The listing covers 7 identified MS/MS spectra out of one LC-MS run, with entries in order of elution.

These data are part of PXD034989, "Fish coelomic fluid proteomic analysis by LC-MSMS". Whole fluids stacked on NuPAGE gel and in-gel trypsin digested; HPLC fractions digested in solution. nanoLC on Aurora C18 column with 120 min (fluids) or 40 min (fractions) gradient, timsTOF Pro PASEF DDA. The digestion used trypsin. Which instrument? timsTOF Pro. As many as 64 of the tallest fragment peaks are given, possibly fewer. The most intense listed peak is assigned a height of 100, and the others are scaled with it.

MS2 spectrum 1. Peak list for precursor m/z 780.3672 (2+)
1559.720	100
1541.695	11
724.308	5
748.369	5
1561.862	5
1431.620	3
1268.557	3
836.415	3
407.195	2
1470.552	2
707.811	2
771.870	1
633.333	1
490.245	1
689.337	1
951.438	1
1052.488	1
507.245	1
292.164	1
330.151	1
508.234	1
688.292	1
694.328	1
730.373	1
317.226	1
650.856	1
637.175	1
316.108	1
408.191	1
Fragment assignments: 292.164 -> b2, 407.195 -> b3, 508.234 -> b4, 689.337 -> y6, 707.811 -> y12-NH3++, 724.308 -> b6, 836.415 -> y7, 951.438 -> y8, 1052.488 -> y9, 1268.557 -> y11, 1431.620 -> y12, 1559.720 -> p
Best candidate: KYDTTDFQDEAVK
ID confidence: strong

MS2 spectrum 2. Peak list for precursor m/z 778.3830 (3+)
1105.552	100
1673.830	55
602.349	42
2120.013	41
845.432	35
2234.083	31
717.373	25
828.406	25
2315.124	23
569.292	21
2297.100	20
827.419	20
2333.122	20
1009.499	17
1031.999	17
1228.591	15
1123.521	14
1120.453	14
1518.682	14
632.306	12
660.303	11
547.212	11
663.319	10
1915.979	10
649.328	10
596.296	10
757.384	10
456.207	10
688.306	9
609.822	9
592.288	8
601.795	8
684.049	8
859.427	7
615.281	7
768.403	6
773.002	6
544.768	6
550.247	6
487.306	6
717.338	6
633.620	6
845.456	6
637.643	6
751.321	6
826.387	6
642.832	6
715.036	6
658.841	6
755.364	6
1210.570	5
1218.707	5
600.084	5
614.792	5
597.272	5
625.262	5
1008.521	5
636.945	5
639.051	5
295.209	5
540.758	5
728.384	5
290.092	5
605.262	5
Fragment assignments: 456.207 -> internal PKDD, 544.768 -> y10-NH3++, 547.212 -> b5, 569.292 -> internal PKDDL, 602.349 -> y6, 609.822 -> y11++, 614.792 -> b11++, 632.306 -> a6, 660.303 -> b6, 663.319 -> b12++, 717.373 -> y7, 827.419 -> y8-H2O, 828.406 -> y8-NH3, 845.432 -> y8, 1031.999 -> y18++, 1105.552 -> y10, 1210.570 -> b11-H2O, 1228.591 -> b11, 1673.830 -> y15, 1915.979 -> y17, 2120.013 -> y19, 2234.083 -> y20, 2333.122 -> p
Best candidate: VNGM(ox)EIPKDDLPYQDPSASIK
ID confidence: very strong

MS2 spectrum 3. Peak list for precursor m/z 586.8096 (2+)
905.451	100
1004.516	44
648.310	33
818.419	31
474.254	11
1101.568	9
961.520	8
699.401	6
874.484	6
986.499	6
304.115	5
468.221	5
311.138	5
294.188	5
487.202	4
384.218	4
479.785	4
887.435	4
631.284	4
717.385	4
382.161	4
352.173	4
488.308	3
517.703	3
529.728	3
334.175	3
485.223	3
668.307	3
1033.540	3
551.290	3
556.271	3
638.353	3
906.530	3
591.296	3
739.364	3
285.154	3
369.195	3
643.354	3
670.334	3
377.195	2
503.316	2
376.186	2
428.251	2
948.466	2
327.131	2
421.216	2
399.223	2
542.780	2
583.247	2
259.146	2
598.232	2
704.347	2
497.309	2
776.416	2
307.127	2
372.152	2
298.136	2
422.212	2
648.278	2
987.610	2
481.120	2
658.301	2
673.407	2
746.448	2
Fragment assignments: 311.138 -> internal YF, 327.131 -> internal YY, 334.175 -> internal GIY, 468.221 -> y3-NH3, 542.780 -> y9-NH3++, 551.290 -> y9++, 631.284 -> y4-NH3, 648.310 -> y4, 818.419 -> y6, 887.435 -> y7-H2O, 905.451 -> y7, 986.499 -> y8-H2O, 1004.516 -> y8, 1101.568 -> y9
Best candidate: APVSGIYYFR
ID confidence: very strong

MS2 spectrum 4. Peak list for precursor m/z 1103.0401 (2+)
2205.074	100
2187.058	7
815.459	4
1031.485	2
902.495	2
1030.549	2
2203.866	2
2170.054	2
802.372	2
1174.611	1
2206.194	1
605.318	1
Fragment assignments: 605.318 -> y5, 802.372 -> b8, 815.459 -> y7, 902.495 -> y8, 1030.549 -> y9, 1031.485 -> b10, 1174.611 -> y11, 2205.074 -> p
Best candidate: VGSVVC(cam)EATQGSQSPLSETLR
ID confidence: strong

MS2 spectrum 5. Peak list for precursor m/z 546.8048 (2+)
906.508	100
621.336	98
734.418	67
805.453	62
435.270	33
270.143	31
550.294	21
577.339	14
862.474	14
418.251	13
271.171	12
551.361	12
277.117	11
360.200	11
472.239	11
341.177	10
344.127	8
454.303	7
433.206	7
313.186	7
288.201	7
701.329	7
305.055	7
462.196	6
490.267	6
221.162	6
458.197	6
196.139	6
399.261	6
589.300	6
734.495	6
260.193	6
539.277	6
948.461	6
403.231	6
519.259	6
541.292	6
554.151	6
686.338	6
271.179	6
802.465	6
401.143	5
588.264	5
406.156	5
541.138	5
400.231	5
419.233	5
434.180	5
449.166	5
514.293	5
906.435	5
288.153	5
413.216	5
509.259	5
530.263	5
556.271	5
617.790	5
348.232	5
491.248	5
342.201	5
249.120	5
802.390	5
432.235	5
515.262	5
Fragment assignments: 270.143 -> b3-H2O, 271.179 -> y2-NH3, 288.153 -> b3, 288.201 -> y2, 341.177 -> b4-H2O, 403.231 -> y7++, 418.251 -> y3-NH3, 435.270 -> y3, 550.294 -> y4, 621.336 -> y5, 734.418 -> y6, 805.453 -> y7, 906.508 -> y8
Best candidate: SVTAIADFIR
ID confidence: very strong

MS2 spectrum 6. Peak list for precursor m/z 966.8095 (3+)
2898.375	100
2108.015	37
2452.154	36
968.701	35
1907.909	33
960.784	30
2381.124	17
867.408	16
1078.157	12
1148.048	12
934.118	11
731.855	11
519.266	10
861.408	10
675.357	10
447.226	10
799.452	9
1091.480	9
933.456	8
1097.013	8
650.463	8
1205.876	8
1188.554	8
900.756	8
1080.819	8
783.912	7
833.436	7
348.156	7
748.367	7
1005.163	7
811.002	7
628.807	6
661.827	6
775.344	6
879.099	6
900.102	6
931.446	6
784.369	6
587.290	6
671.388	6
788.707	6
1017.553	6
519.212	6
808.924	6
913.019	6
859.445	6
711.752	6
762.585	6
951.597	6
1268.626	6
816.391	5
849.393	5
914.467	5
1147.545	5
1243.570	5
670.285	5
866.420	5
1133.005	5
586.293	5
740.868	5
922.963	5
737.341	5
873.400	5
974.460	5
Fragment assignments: 348.156 -> internal TVM(ox), 447.226 -> b4, 586.293 -> internal PIIM(ox)D, 587.290 -> b6-H2O, 661.827 -> y12++, 675.357 -> y5, 816.391 -> y7-NH3, 833.436 -> y7, 849.393 -> y15++, 960.784 -> p-H2O+++, 1147.545 -> y21++, 1148.048 -> y21++ isotope, 1907.909 -> y17, 2108.015 -> y19, 2381.124 -> y22, 2452.154 -> y23, 2898.375 -> p
Best candidate: VTVM(ox)ASGESLPIIM(ox)DTVDSSTGHYTVR
ID confidence: strong

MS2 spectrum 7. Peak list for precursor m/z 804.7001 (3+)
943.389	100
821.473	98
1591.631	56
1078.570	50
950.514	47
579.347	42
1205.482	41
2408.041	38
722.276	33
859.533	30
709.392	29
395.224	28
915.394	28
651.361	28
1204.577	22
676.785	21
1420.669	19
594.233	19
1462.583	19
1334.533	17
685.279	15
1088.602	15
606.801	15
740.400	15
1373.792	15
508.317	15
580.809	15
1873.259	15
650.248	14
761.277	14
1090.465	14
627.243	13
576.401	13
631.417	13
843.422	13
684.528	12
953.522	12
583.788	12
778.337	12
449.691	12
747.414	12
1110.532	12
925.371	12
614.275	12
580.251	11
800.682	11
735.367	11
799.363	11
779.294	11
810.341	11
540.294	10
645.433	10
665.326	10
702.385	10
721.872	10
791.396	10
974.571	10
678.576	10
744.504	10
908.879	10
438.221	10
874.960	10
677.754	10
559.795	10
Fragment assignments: 395.224 -> y3, 508.317 -> y4, 579.347 -> y5, 594.233 -> b11-H2O++, 722.276 -> b7-NH3, 735.367 -> y12++, 779.294 -> b8-NH3, 821.473 -> y7, 908.879 -> b16-NH3++, 915.394 -> a9, 925.371 -> b9-H2O, 943.389 -> b9, 950.514 -> y8, 1078.570 -> y9, 1090.465 -> b10, 1205.482 -> b11, 1334.533 -> b12, 1462.583 -> b13, 1591.631 -> b14
Best candidate: LHDSNGDGFFDEQELEALFTK
ID confidence: strong